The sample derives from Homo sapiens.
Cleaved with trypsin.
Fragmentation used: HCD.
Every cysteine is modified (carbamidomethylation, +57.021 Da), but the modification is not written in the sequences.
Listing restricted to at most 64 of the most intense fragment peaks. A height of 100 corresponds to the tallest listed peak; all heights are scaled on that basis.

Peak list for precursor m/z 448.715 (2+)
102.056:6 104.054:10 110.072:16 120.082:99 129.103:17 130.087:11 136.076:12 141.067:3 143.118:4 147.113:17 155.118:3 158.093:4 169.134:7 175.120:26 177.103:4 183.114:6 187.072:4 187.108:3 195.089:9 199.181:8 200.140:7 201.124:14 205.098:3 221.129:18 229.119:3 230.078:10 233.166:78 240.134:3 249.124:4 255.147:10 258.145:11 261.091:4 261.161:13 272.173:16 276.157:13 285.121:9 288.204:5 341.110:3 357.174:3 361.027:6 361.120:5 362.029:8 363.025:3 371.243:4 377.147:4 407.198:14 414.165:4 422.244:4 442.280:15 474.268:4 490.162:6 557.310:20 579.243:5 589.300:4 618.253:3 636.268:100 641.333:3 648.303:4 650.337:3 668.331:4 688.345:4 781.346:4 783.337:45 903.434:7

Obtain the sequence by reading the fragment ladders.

The 2+ precursor ion, m/z 448.715, has neutral mass 895.415 Da.

Series: y; read from: C-terminus; start: water plus a proton (19.018):
y1 147.113: +128.095 = K
y2 276.157: +129.044 = E
y3 407.198: +131.041 = M
y5 579.243: +172.045 = a gap that could be D + G
y6 636.268: +57.025 = G
y7 783.337: +147.069 = F
MH+ minus the last y ion: 113.09 = L/I

Result: LFG[172.045]MEK, incomplete where a mass is shown. Mass does not tell L from I, so L stands for either.

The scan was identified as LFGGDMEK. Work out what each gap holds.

GD weighs 172.048, for the gap of 172.045.
Peptide mass: 895.411 Da (calculated).

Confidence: secure
Fragment annotation:
636.268,y6
120.082,imm(F)
233.166,a2
783.337,y7
129.103,y1-H2O
147.113,y1
407.198,y3
261.161,b2
276.157,y2
258.145,y2-H2O
130.087,y1-NH3
230.078,int(GGD)
104.054,imm(M)
102.056,imm(E)
579.243,y5
361.120,int(GGDM)
261.091,int(ME)
177.103,int(FG-CO)
377.147,int(FGGD)
618.253,y6-H2O
205.098,int(FG)